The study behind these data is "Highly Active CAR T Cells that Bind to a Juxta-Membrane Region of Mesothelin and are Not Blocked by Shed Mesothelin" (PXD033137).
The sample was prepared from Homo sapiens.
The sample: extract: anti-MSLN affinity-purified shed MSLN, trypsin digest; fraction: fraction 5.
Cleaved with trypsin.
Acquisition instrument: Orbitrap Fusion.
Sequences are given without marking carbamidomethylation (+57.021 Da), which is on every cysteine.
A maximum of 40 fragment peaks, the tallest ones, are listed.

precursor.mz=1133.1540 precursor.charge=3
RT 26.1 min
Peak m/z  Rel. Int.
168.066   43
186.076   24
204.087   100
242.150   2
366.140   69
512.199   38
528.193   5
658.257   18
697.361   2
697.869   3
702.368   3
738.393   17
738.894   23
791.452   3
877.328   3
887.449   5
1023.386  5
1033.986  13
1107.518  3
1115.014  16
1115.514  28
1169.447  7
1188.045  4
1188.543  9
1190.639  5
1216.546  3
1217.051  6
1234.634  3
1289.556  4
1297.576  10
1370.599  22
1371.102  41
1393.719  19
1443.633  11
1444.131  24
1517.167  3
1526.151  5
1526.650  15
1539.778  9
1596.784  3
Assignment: not identified